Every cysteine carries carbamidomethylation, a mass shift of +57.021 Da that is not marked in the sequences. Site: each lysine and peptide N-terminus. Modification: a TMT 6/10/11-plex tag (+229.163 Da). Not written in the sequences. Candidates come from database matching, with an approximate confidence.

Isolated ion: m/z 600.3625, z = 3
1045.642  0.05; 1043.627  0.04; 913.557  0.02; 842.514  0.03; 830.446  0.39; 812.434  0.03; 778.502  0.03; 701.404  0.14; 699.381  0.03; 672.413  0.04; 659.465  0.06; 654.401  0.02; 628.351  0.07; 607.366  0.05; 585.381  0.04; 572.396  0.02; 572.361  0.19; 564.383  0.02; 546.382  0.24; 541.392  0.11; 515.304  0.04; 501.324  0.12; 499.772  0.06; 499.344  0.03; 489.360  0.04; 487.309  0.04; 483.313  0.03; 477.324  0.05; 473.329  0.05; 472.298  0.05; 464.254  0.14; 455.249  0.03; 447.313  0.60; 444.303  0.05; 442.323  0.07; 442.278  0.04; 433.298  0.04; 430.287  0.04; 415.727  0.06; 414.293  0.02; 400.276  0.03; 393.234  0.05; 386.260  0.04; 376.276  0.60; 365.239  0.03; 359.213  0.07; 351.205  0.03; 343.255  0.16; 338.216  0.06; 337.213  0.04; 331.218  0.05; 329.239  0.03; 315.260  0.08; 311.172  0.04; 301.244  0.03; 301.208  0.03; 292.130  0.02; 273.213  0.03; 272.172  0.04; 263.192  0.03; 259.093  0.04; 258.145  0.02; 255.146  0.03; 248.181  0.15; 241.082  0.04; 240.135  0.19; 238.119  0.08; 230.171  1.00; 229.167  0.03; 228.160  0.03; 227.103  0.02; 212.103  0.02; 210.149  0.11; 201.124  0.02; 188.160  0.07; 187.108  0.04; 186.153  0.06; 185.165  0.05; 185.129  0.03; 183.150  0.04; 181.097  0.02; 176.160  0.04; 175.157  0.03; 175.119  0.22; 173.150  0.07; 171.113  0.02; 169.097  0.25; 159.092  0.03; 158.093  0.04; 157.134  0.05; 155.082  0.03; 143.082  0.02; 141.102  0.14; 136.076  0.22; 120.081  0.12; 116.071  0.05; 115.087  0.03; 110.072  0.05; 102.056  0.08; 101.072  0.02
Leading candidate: LSAAEEPAAALVAK
Chance of being right: 0.99
Modifications: only the fixed ones
Calculated monoisotopic mass: 1798.0606 Da
Precursor mass error: +2.8 ppm
Cleavages seen: 10 of 13
Measured neutral mass: 1798.066 Da
Peak labels: 376.28 -> y1 | 447.31 -> y2 | 546.38 -> y3 | 659.47 -> y4 | 343.26 -> b1 | 430.29 -> b2 | 501.32 -> b3 | 572.36 -> b4 | 701.40 -> b5 | 830.45 -> b6 | 483.31 -> b3-H2O | 812.43 -> b6-H2O | 315.26 -> a1 | 473.33 -> a3 | 240.14 -> int PAA | 311.17 -> int PAAA | 102.06 -> immonium E | 230.17 -> cleaved tag

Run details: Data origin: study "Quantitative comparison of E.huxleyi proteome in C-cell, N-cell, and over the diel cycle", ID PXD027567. Derived from Emiliania huxleyi. Proteins were subjected to digestion with trypsin. Peptides were fragmented with HCD and the spectra were recorded on Q Exactive HF.